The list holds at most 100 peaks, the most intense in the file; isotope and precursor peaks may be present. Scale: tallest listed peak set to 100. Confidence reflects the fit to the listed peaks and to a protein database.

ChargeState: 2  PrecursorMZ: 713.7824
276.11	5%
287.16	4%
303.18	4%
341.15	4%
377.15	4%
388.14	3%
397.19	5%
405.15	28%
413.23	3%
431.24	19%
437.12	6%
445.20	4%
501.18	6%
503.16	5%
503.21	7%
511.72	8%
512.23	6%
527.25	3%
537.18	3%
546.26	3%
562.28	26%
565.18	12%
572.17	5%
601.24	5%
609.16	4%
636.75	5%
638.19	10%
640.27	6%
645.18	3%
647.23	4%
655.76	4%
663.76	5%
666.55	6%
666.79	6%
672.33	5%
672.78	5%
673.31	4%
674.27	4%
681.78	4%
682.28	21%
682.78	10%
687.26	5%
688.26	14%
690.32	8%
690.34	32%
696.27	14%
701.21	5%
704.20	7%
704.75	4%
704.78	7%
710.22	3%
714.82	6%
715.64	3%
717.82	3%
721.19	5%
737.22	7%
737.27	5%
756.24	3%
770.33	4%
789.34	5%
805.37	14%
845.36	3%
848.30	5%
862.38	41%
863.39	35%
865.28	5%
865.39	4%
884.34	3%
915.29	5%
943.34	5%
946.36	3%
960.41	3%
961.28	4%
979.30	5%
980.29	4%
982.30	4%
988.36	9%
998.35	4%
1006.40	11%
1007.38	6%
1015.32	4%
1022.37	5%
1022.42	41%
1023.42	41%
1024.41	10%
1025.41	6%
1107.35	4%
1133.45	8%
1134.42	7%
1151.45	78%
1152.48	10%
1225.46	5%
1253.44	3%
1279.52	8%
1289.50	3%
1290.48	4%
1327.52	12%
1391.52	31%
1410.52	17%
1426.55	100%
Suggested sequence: M(ox)QEC(cam)GDQMQQR [confident]
Mods: oxidation on M1 and carbamidomethylation on C4
Monoisotopic mass: 1425.5435 Da
Precursor error: +4.7 ppm
Explained intensity: 56%
Bond coverage: 9 of 10
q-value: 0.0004
Ion assignments: 1426.55 precursor, 1151.45 y9, 1023.42 y8 isotope, 1022.42 y8, 862.38 y7, 863.39 y7 isotope, 690.34 y5, 405.15 b3, 562.28 y4, 431.24 y3, 805.37 y6, 565.18 b4, 1279.52 y10, 1133.45 y9-H2O, 1134.42 y9-NH3, 737.22 b6, 704.78 precursor-H2O^2, 640.27 y10^2, 501.18 b4-CH4SO, 979.30 b8-NH3, 865.28 b7, 276.11 b2, 681.78 precursor-CH4SO^2, 1107.35 b9-NH3, 673.31 y5-NH3, 377.15 a3, 341.15 b3-CH4SO, 303.18 y2, 845.36 y7-NH3, 537.18 a4

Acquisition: The peptides result from digestion with trypsin.